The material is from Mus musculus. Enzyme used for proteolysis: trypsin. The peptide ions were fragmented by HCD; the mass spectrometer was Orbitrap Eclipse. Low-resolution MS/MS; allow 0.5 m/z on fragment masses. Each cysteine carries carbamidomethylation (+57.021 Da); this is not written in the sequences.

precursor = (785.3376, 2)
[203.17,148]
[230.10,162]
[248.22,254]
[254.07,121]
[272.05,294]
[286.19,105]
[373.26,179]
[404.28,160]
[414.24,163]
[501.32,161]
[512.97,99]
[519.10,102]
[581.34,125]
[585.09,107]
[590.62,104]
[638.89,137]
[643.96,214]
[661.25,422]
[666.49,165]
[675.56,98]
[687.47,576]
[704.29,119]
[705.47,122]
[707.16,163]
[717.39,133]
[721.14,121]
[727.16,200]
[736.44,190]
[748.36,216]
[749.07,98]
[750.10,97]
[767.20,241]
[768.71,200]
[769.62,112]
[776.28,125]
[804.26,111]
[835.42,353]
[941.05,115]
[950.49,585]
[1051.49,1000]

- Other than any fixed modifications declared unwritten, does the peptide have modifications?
  No, there is none to report.

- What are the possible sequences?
  DSSTQTDSSPCGVTK (confident, 99%)

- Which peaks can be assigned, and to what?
  203.17 [b2], 248.22 [y2], 272.05 [b3-H2O], 404.28 [y4], 501.32 [b5-H2O], 519.10 [b5], 661.25 [y6], 717.39 [b7-H2O], 748.36 [y7], 776.28 [precursor-H2O++], 804.26 [b8-H2O], 835.42 [y8], 950.49 [y9], 1051.49 [y10]

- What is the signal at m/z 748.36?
  Identity of m/z 748.36: y7 - the last 7 residues (SPCGVTK), charge 1+.

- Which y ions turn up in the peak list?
  y2, y4, y6, y7, y8, y9 and y10.